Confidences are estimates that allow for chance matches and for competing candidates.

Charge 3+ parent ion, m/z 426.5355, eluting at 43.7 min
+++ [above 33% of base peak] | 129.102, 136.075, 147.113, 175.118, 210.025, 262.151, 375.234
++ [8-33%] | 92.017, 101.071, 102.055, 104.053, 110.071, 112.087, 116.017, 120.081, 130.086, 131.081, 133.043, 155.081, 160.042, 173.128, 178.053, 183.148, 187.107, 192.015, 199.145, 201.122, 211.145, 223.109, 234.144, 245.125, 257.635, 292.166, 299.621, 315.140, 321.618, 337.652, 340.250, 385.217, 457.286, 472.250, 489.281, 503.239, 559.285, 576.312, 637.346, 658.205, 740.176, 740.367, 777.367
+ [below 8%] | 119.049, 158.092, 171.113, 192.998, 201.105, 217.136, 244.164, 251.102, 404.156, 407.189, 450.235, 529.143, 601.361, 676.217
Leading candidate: YKSYC[+57.0215]SNISR
Chance of being right: 0.98
Calculated mass: 1276.5870 Da
Error: -1.8 ppm
From protein: FACT complex subunit spt16 (dre4, Q8IRG6)
Neutral mass: 1276.585 Da
Annotated peaks: 112.087 -> imm R-NH3; 133.043 -> imm C(cam); 136.075 -> imm Y; 158.092 -> y1-NH3; 175.118 -> y1; 245.125 -> y2-NH3; 262.151 -> y2; 292.166 -> b2; 375.234 -> y3; 472.250 -> y4-NH3; 489.281 -> y4; 559.285 -> y5-NH3; 576.312 -> y5

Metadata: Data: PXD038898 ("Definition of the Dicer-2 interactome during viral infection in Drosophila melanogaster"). Taxon: Drosophila melanogaster. Peptides were generated by digestion with trypsin. These spectra were measured on Q Exactive.